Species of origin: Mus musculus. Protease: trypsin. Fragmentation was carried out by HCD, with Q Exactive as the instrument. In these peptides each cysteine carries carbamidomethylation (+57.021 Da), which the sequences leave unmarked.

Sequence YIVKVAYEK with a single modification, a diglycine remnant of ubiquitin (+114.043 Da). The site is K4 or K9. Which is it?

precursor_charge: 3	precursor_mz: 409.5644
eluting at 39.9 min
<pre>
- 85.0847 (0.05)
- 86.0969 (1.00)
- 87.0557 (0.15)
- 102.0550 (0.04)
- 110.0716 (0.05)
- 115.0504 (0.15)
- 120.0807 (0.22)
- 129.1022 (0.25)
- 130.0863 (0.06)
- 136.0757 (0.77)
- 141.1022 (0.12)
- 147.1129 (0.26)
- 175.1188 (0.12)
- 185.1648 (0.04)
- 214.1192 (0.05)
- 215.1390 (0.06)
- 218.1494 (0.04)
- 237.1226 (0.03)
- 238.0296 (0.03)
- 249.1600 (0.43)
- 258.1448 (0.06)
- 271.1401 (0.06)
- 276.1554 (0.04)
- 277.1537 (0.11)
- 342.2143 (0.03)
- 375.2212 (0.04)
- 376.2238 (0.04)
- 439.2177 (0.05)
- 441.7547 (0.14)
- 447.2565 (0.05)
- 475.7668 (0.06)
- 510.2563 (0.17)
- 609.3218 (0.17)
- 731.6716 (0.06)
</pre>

Site = K4; peptide = YIVK(gg)VAYEK. For y1 at 147.1129, y4 at 510.2563 and y5 at 609.3218, K4 gives a match and placement on K9 gives none.

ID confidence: 0.99
Labelled peaks: 147.1129 is y1, 276.1554 is y2, 439.2177 is y3, 510.2563 is y4, 609.3218 is y5, 475.7668 is y7++, 277.1537 is b2, 376.2238 is b3, 129.1022 is y1-H2O, 130.0863 is y1-NH3, 258.1448 is y2-H2O, 249.1600 is a2, 342.2143 is VK(gg) internal, 86.0969 is L/I immonium, 102.0550 is E immonium, 136.0757 is Y immonium